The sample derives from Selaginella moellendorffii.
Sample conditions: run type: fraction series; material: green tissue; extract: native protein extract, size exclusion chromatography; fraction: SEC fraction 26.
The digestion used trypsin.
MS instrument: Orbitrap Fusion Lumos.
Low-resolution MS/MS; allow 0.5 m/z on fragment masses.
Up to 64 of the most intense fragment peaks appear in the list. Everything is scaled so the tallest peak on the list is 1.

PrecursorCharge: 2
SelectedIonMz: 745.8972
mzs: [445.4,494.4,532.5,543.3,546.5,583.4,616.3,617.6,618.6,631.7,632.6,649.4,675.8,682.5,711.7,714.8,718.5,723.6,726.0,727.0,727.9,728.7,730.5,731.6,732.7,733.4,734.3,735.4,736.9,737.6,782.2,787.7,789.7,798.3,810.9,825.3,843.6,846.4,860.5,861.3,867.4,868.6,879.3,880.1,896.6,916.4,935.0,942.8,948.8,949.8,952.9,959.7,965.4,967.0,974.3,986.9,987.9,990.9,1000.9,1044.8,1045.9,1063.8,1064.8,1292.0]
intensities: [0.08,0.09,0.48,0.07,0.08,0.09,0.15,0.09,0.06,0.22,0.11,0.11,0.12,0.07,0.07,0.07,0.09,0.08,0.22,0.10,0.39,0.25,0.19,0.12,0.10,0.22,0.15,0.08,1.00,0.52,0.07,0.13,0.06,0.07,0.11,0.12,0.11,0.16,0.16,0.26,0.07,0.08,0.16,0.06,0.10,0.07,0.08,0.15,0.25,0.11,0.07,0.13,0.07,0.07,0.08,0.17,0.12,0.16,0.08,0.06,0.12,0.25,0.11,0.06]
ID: QADIDGFLVGGASLK
Assignment confidence: 90%
Modifications: none | Error: +1.5 ppm | Explained intensity: 38% | Measured neutral mass: 1489.780 Da | Order not shown by the fragments: Q1-A2, D3-I4, G6-L8, G10-K15
Explained peaks:
y6 532.5
y7 631.7
y10 948.8
y11 1063.8
y13 1292.0
b5 543.3
b8 860.5
b9 959.7
b6-NH3 583.4
b7-NH3 730.5
b8-NH3 843.6
b9-NH3 942.8
p-H2O²⁺ 736.9
y7 13C 632.6
b7-NH3 13C 731.6
y10 13C 949.8
y11 13C 1064.8